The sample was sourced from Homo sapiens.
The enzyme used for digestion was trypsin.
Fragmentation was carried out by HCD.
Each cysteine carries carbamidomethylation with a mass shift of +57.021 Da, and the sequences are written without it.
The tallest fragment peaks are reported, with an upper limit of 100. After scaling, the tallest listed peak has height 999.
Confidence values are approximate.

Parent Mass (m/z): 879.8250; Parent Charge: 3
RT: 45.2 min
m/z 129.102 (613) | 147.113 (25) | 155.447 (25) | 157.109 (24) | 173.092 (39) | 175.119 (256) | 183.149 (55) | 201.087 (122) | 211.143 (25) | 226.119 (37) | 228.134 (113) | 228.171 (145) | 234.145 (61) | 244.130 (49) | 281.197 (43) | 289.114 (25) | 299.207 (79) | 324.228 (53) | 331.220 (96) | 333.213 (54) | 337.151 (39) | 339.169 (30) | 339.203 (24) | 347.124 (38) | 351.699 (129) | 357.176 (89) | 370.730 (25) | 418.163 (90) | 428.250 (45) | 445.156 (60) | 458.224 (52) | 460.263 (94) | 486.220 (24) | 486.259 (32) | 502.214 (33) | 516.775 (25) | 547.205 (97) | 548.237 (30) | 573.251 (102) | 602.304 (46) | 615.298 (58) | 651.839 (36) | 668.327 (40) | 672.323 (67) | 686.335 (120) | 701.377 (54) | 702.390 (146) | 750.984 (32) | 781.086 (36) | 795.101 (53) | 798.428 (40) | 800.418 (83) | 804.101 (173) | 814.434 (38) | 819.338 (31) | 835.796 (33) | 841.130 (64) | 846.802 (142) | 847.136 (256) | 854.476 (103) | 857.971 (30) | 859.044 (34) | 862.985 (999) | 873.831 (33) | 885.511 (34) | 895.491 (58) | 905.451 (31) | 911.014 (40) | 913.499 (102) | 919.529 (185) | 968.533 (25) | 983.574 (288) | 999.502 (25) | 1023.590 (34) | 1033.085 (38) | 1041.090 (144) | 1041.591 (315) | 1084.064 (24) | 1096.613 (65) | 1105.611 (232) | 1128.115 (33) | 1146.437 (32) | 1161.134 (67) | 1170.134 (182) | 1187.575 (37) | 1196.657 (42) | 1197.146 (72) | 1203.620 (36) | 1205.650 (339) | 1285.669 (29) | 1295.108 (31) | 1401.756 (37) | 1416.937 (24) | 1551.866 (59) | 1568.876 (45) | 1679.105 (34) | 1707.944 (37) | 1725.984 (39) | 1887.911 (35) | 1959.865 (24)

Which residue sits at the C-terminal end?
Arginine (R).

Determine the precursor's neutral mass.
2636.453 Da, which is the difference m/z − 1.00728 multiplied by 3.

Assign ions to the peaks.
157.109 [y1-H2O]; 173.092 [internal AE-CO]; 175.119 [y1]; 201.087 [internal AE]; 211.143 [b2-NH3]; 228.171 [b2]; 244.130 [internal DK]; 281.197 [b3-H2O]; 299.207 [b3]; 324.228 [internal IPL]; 331.220 [y2]; 351.699 [y5^2]; 428.250 [b4]; 445.156 [internal AEED]; 458.224 [internal KAEE]; 460.263 [y3]; 486.259 [internal EDKI]; 502.214 [internal EEDK]; 516.775 [y8^2]; 602.304 [y10^2]; 651.839 [y11^2]; 672.323 [b6]; 701.377 [y12^2]; 702.390 [y5]; 800.418 [b7]; 804.101 [y21^3]; 846.802 [y22^3]; 847.136 [y22^3+i]; 854.476 [y15-NH3^2]; 862.985 [y15^2]; 895.491 [b8-H2O]; 913.499 [b8]; 919.529 [y16^2]; 968.533 [b18^2]; 983.574 [y17^2]; 1041.090 [y18^2]; 1041.591 [y18^2+i]; 1096.613 [y19-H2O^2]; 1105.611 [y19^2]; 1161.134 [y20-H2O^2]; 1170.134 [y20^2]; 1197.146 [y21-NH3^2]; 1205.650 [y21^2]; 1401.756 [y12]; 1707.944 [y15-NH3]

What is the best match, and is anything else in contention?
VKAEEDKIPLLVVGNKSDLEERR [very high, 99%]